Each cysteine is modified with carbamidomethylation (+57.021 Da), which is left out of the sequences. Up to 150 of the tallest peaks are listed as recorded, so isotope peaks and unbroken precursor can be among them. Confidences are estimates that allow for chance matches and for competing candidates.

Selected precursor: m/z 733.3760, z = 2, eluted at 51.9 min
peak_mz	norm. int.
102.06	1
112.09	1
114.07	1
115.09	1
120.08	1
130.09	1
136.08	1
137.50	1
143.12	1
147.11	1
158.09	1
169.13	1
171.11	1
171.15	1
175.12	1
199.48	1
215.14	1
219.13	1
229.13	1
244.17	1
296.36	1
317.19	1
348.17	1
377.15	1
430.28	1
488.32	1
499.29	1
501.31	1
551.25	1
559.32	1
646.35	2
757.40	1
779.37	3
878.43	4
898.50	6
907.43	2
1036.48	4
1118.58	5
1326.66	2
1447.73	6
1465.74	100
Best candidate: [+27.9949]-YRGYPIEELAAR
Certainty: long shot, 35%
Other contenders: anything else [likely, 65%]
Observed mass: 1464.737 Da
Annotated peaks: imm(E) (102.06), imm(R-NH3) (112.09), imm(Y) (136.08), y1-NH3 (158.09), y1 (175.12), y2-NH3 (229.13), y3 (317.19), b2 (348.17), y4 (430.28), y5 (559.32), y8 (898.50), b7 (907.43), b8 (1036.48), y10 (1118.58), p (1465.74)

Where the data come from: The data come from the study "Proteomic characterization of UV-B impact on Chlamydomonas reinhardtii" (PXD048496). In terms of species, the sample is from Chlamydomonas reinhardtii. The sample: material: cells, membrane-enriched pellet; treatment: UV-B; time: 16 h; medium: High Salt Medium. The protein sample was treated with trypsin for digestion. Instrument used: Q Exactive HF.